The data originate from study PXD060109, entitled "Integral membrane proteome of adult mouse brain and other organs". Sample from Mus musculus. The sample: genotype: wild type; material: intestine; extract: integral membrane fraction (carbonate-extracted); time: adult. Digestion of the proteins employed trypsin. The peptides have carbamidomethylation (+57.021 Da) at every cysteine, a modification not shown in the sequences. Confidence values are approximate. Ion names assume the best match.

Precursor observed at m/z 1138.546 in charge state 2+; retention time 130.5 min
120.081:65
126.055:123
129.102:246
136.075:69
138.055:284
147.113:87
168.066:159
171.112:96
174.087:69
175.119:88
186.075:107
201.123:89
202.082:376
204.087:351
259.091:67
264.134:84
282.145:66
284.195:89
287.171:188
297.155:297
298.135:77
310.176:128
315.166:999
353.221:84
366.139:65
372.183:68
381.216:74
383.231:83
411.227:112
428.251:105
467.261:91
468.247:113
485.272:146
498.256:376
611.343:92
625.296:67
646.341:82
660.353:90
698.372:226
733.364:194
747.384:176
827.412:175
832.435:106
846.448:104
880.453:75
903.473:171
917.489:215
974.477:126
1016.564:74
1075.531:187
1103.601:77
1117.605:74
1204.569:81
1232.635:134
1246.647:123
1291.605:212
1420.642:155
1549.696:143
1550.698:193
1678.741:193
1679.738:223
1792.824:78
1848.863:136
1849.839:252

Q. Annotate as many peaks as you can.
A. 147.113 -> y1 +K, 310.176 -> y2 +Y, 411.227 -> y3 +T, 498.256 -> y4 +S, 611.343 -> y5 +I, 698.372 -> y6 +S, 827.412 -> y7 +E, 974.477 -> y8 +F, 1075.531 -> y9 +T, 1204.569 -> y10 +E, 1291.605 -> y11 +S, 1420.642 -> y12 +E, 1549.696 -> y13 +E, 1678.741 -> y14 +E, 202.082 -> b2 +NS, 315.166 -> b3 +L, 428.251 -> b4 +L, 485.272 -> b5 +G, 129.102 -> y1-H2O, 297.155 -> b3-H2O, 467.261 -> b5-H2O, 468.247 -> b5-NH3, 174.087 -> a2, 287.171 -> a3, 171.112 -> internal LG, 201.123 -> internal SL, 259.091 -> internal EE, 284.195 -> internal LLG, 120.081 -> imm(F), 136.075 -> imm(Y), 1550.698 -> y13+i, 1679.738 -> y14+i

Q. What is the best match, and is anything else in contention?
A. NSLLGLEEESETFESISTYK (prob. 99%)

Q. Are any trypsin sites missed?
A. No.

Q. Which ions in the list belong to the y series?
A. y1, y2, y3, y4, y5, y6, y7, y8, y9, y10, y11, y12, y13 and y14.